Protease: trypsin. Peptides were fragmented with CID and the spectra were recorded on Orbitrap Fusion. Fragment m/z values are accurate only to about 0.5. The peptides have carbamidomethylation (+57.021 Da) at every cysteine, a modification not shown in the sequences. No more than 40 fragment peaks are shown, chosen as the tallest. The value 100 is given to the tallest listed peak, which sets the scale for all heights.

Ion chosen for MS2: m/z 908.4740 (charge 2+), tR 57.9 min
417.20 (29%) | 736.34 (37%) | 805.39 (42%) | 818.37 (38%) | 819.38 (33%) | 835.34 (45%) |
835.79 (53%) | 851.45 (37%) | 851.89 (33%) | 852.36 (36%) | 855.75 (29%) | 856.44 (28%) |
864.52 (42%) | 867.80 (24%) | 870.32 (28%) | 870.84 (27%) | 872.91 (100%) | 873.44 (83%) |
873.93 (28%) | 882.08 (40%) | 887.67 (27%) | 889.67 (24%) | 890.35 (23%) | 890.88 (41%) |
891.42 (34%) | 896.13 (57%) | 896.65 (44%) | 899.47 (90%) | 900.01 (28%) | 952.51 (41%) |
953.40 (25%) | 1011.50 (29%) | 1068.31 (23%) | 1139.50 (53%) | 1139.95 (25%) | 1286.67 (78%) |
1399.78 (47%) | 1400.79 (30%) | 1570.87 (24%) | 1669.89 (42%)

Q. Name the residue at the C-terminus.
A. Lysine, K.

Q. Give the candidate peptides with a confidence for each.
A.
#1 SRLSYEQFGAFLGNVK, firm, 99%

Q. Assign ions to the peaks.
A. precursor-18^2 899.47; b11 1286.67; b10 1139.50; b12 1399.78; b7 864.52; b15 1669.89; y8 805.39; y9 952.51; b6 736.34; b12+i 1400.79; b8 1011.50; y4 417.20; y15-18^2 or y15-17^2 856.44; y9+i 953.40; b14 1570.87